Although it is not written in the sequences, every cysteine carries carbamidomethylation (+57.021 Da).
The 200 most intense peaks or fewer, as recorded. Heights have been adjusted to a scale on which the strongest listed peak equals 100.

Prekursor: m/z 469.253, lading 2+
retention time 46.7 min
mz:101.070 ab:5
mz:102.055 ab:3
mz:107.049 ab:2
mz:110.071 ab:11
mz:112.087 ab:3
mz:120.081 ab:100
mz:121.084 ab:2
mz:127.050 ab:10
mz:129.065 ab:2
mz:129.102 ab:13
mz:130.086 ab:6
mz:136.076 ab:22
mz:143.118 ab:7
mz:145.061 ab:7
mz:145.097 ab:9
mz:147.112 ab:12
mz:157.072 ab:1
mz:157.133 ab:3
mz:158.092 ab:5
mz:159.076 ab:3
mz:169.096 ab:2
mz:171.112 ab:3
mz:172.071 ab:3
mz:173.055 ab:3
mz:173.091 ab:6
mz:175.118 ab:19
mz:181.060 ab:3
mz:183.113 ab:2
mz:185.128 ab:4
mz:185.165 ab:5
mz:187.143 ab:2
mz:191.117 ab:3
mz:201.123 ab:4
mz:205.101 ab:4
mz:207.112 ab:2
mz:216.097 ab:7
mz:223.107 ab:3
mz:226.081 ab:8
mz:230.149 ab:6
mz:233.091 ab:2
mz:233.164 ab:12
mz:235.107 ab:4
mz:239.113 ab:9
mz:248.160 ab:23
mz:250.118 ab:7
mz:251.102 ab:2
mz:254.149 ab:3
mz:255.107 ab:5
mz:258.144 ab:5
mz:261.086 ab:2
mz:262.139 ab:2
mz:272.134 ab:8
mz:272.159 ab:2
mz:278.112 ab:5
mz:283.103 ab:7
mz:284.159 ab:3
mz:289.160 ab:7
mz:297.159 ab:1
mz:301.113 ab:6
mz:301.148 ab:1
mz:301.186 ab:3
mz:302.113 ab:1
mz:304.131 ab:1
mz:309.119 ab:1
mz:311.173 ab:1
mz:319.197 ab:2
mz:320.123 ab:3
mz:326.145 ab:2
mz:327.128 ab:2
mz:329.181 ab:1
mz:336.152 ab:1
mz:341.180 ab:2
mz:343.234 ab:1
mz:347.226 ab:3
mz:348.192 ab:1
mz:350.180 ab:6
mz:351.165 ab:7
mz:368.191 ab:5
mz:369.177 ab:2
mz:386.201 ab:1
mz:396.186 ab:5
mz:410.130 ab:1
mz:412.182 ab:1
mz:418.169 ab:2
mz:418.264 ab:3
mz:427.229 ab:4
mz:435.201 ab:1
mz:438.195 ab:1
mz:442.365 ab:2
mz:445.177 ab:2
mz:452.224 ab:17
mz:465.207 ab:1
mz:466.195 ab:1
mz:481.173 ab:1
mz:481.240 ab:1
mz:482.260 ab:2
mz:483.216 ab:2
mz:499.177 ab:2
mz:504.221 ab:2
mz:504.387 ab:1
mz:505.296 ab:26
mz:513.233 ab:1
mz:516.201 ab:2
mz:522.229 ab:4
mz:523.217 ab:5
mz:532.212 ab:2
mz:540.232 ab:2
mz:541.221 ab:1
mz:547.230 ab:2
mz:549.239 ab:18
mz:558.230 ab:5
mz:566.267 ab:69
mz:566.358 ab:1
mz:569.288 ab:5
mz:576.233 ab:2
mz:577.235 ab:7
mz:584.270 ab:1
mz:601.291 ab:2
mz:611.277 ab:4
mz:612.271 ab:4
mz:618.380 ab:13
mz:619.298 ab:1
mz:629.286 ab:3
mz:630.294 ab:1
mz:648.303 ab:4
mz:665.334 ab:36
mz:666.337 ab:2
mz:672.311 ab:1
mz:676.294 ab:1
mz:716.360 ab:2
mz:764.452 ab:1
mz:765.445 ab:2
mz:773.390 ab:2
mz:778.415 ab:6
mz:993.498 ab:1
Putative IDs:
1) GDFISAVTK (confidence 99%)
Modified residues: none
Calculated mass: 936.4916 Da
Explained intensity: 31%
Cleavages seen: 7 of 8
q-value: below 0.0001
Precursor neutral mass: 936.491 Da
Explained peaks:
- 147.112: y(1)
- 248.160: y(2)
- 347.226: y(3)
- 418.264: y(4)
- 505.296: y(5)
- 618.380: y(6)
- 765.445: y(7)
- 173.055: b(2)
- 320.123: b(3)
- 129.102: y(1)-H2O
- 130.086: y(1)-NH3
- 230.149: y(2)-H2O
- 201.123: y(4)-NH3++
- 145.061: a(2)
- 254.149: internal ISA-H2O
- 258.144: internal SAV
- 272.159: internal ISA
- 348.192: internal FIS
- 120.081: immonium F
- 121.084: immonium F iso1
Probably mixed in: ENGISGALVNYNR, charge 3, m/z 469.57; its peaks: y(1) 175.118, y(2) 289.160, b(3) 301.113, y(3) 452.224, y(4) 566.267, b(7) 629.286, y(5) 665.334, y(6) 778.415

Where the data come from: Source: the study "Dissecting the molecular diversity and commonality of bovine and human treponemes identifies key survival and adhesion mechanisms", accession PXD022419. Sample conditions: material: cell pellet. Peptides were produced with trypsin as the protease. Acquisition instrument: Q Exactive.